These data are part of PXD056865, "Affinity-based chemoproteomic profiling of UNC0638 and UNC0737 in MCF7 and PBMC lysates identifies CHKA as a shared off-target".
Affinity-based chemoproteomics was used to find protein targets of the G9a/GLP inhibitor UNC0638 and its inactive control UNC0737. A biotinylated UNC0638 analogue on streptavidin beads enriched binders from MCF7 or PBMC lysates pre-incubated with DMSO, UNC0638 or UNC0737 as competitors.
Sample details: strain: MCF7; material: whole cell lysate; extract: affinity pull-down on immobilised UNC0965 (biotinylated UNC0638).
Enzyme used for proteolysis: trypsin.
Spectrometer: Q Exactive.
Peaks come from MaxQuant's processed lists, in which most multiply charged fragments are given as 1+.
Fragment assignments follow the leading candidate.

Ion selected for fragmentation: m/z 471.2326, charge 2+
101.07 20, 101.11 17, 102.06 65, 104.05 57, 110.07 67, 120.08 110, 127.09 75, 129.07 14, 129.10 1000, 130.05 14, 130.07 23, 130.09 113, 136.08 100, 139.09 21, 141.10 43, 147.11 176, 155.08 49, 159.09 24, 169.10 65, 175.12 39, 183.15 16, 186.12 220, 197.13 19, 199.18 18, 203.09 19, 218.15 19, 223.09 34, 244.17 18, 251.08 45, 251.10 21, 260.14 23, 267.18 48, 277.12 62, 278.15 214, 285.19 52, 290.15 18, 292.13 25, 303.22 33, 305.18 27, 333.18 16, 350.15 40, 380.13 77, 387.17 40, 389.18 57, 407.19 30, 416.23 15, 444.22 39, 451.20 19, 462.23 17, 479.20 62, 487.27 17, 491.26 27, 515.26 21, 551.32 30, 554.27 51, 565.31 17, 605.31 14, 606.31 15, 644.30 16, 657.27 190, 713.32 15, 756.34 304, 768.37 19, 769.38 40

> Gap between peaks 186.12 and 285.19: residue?
Spacing 99.07 -> valine (V), residue mass 99.07.

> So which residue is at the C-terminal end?
Lysine [K].

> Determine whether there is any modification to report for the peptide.
The answer is no.

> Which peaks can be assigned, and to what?
m/z 147.11: y1
m/z 278.15: y2
m/z 407.19: y3
m/z 554.27: y4
m/z 657.27: y5
m/z 756.34: y6
m/z 186.12: b2
m/z 285.19: b3
m/z 129.10: y1-H2O
m/z 130.09: y1-NH3
m/z 260.14: y2-H2O
m/z 389.18: y3-H2O
m/z 169.10: b2-NH3
m/z 267.18: b3-H2O
m/z 462.23: precursor-H2O 2+
m/z 203.09: VC internal
m/z 277.12: FE internal
m/z 350.15: VCF internal
m/z 380.13: CFE internal
m/z 479.20: VCFE internal
m/z 101.11: immonium K
m/z 102.06: immonium E
m/z 104.05: immonium M
m/z 120.08: immonium F

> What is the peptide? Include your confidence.
GKVCFEMK (confidence 99%)

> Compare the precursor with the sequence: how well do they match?
theoretical_mz=471.2328; error=-0.4 ppm.